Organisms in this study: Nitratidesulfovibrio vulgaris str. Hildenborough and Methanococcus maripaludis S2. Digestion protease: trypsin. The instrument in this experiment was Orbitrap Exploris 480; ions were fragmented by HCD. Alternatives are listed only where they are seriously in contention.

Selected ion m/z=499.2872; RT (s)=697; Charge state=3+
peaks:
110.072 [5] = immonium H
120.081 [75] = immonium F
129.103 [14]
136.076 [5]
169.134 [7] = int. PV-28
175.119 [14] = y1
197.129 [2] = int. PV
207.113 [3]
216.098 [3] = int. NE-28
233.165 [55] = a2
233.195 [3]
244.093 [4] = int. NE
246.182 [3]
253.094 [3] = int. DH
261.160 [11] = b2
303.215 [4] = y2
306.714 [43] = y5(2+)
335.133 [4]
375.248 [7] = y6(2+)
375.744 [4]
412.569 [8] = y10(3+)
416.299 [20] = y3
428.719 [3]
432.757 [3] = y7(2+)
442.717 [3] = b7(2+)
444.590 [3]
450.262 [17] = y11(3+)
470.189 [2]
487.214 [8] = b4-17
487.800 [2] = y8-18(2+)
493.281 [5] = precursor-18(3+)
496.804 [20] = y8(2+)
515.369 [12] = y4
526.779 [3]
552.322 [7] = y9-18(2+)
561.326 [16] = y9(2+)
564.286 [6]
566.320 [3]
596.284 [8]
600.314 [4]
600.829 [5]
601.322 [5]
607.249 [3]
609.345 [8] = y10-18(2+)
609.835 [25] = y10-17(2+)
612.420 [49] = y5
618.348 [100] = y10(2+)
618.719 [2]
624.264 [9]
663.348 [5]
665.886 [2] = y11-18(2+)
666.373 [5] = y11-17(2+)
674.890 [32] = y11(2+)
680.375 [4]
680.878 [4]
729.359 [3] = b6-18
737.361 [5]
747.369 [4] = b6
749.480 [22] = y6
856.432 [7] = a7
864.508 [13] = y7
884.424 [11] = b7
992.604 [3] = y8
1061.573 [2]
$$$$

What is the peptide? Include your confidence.
FLNEKDHPVLKR
Estimated probability: 99%
Close rivals: none